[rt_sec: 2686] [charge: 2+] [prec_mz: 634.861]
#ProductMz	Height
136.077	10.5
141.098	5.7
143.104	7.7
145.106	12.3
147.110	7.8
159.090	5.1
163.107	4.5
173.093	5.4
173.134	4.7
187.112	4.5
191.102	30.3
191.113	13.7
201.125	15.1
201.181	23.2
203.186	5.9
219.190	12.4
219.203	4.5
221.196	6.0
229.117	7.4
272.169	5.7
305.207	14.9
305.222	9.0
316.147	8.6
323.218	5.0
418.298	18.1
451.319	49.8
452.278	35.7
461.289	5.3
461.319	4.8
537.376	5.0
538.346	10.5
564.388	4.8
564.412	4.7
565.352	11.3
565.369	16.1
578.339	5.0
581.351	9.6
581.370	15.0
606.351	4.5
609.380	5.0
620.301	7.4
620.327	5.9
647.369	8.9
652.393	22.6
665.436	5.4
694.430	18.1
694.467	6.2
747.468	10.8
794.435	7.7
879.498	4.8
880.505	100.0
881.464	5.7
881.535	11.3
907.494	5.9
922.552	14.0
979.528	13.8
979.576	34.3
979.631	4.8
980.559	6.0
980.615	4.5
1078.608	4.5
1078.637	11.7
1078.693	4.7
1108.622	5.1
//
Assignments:
y2	191.102
b1	452.278
b2	565.369
b3	652.393
b5	880.505
b6	979.576
b7	1078.637
y2-H2O	173.093
b4-H2O	747.468
a2	537.376
SID internal	316.147
Assignment: (itraq8)-FISIDVVTA
Assignment confidence: 99%
PTMs: an iTRAQ 8-plex tag on the N-terminus | Theoretical neutral mass: 1267.7331 Da | Cleavages seen: 6 of 8 | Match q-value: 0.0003 | Measured neutral mass: 1267.707 Da

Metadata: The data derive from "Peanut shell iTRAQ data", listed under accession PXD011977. Material from Arachis hypogaea was analysed. The sample: run type: fraction series; material: shell; extract: high-pH reversed-phase peptide fraction; itraq channels: mixed treatment conditions. Digested with trypsin. MS/MS acquired on TripleTOF 5600.